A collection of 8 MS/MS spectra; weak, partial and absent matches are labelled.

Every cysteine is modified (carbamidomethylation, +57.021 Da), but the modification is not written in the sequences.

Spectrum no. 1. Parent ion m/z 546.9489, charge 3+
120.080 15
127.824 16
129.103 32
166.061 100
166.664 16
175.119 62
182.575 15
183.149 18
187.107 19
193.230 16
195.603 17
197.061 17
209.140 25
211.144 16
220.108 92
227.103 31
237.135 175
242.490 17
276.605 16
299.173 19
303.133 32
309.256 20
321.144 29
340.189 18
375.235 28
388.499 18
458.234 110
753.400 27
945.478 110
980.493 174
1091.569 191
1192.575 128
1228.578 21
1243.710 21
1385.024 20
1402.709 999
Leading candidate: VHPLPDGRPPDAPDR - highly likely, 85%; else other - less likely, 15%
Explained intensity: 64%; Backbone bonds with an ion: 5 of 14; From protein: Partitioning defective 3 homolog isoform X1 (LOC113506351, A0A7E5WXI0); Observed mass: 1637.825 Da; Order not shown by the fragments: V1-H2, P3-L4, P5-D6, G7-D11, A12-D14
Labelled peaks: y(1) = 175.119, int(PL-CO) = 183.149, a(2) = 209.140, int(PL) = 211.144, b(2) = 237.135, y(4) = 458.234, y(9) = 980.493, y(11) = 1192.575, y(13) = 1402.709

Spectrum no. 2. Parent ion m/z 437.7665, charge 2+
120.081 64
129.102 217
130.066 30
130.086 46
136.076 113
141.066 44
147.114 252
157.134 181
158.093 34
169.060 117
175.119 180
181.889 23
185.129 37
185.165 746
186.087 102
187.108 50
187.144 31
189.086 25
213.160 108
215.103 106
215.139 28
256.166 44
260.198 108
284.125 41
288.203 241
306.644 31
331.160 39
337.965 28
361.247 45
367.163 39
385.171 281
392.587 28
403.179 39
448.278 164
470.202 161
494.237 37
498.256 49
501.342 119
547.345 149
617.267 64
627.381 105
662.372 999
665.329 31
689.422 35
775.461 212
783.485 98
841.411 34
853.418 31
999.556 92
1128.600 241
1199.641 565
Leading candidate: VIDVSTIK - almost certain, 99%
Explained intensity: 49%; Backbone bonds with an ion: 7 of 7; From protein: Probable oligoribonuclease (LOC113505363, A0A7E5WSM9); Observed mass: 873.518 Da; Order not shown by the fragments: none
Labelled peaks: y(1)-H2O = 129.102, y(1)-NH3 = 130.086, y(1) = 147.114, a(2) = 185.165, int(VS) = 187.108, int(TI-CO) = 187.144, int(ST) = 189.086, b(2) = 213.160, int(DV) = 215.103, int(TI) = 215.139, y(2) = 260.198, y(3) = 361.247, y(4) = 448.278, y(5) = 547.345, y(6) = 662.372, y(7) = 775.461

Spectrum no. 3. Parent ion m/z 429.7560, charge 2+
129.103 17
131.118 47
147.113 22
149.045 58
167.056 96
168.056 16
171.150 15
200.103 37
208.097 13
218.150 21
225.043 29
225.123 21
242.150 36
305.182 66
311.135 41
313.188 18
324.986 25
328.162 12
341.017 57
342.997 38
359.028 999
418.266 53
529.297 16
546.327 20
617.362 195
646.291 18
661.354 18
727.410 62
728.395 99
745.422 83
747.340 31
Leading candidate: IQAQLSAK - almost certain, 99%
Explained intensity: 33%; Backbone bonds with an ion: 7 of 7; From protein: Uncharacterized protein LOC113496684 (LOC113496684, A0A7E5VTX1); Observed mass: 857.497 Da; Order not shown by the fragments: none
Labelled peaks: y(1)-H2O = 129.103, y(1) = 147.113, y(2) = 218.150, b(2)-NH3 = 225.123, b(2) = 242.150, y(3) = 305.182, b(3) = 313.188, int(QAQ) = 328.162, y(4) = 418.266, y(5)-NH3 = 529.297, y(5) = 546.327, y(6) = 617.362, y(7)-H2O = 727.410, y(7)-NH3 = 728.395, y(7) = 745.422

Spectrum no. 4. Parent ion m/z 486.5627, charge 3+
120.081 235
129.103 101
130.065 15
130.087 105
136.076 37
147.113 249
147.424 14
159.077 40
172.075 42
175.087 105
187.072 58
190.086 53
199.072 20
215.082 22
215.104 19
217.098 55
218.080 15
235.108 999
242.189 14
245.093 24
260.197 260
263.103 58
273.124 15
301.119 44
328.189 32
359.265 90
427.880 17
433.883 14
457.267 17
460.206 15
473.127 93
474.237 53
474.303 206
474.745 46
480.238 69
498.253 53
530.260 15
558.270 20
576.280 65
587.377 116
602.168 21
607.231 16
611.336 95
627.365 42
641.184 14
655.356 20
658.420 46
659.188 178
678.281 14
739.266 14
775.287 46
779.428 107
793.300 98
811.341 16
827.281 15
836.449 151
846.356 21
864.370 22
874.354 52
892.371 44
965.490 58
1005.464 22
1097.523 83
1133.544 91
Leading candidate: not identified
Observed mass: 1456.666 Da

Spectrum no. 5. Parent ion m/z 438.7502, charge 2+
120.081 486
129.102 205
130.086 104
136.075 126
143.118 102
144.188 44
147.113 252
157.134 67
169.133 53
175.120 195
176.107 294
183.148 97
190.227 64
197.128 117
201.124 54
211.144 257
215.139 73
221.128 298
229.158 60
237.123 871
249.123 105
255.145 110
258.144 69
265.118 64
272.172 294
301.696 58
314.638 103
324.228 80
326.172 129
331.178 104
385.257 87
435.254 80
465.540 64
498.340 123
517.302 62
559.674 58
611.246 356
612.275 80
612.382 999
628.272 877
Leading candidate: TYNLIPR - highly likely, 90%
Explained intensity: 38%; Backbone bonds with an ion: 5 of 6; Observed mass: 875.486 Da; Order not shown by the fragments: T1-Y2
Labelled peaks: immonium Y = 136.075, y(1) = 175.120, a(2) = 237.123, y(2)-NH3 = 255.145, b(2) = 265.118, y(2) = 272.172, int(LIP) = 324.228, y(3) = 385.257, y(4) = 498.340, y(5) = 612.382

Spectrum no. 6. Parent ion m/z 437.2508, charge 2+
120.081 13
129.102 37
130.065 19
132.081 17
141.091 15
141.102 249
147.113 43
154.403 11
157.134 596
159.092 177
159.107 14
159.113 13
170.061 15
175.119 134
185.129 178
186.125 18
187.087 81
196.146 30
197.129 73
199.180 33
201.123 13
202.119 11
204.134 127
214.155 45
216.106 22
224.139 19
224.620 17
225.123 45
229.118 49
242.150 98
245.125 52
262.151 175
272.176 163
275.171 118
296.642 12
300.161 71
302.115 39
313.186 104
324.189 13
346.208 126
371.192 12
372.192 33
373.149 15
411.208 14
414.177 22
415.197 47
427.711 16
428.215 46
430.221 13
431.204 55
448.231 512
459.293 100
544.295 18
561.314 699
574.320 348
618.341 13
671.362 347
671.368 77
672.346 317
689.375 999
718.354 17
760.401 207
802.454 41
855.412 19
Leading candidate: ALQLWSR - almost certain, 98%
Explained intensity: 64%; Backbone bonds with an ion: 6 of 6; Observed mass: 872.487 Da; Order not shown by the fragments: none
Labelled peaks: a(2) = 157.134, immonium W = 159.092, y(1) = 175.119, b(2) = 185.129, int(LQ-CO) = 214.155, int(LQ) = 242.150, y(2)-NH3 = 245.125, y(2) = 262.151, b(3) = 313.186, y(3)-H2O = 430.221, y(3)-NH3 = 431.204, y(3) = 448.231, y(4) = 561.314, y(5)-H2O = 671.362, y(5)-NH3 = 672.346, y(5) = 689.375, y(6) = 802.454

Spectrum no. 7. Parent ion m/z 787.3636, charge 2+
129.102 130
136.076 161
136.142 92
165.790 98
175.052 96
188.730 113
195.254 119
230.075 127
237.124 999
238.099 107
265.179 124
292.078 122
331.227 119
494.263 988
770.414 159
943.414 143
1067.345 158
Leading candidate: TYNDYFYLPYSK - about even, 60%; else other - about even, 40%
Observed mass: 1572.713 Da
Labelled peaks: y(1)-H2O = 129.102, immonium Y = 136.076, a(2) = 237.124, y(4) = 494.263, y(6) = 770.414

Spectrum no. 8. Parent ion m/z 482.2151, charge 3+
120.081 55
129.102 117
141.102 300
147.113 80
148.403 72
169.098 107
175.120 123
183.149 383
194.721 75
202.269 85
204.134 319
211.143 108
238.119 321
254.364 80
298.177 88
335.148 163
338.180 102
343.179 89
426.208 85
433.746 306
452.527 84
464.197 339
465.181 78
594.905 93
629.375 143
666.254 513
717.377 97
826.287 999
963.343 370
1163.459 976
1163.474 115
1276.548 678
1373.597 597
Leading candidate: unassigned
Observed mass: 1443.623 Da

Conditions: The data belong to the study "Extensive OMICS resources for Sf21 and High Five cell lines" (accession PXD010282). Species in the dataset: Spodoptera frugiperda and Trichoplusia ni. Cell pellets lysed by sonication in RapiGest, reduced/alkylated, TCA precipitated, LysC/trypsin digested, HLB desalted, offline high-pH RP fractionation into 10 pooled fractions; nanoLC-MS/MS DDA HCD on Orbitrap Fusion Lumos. Proteins were proteolysed with trypsin. Peaks come from MaxQuant's processed lists, in which most multiply charged fragments are given as 1+.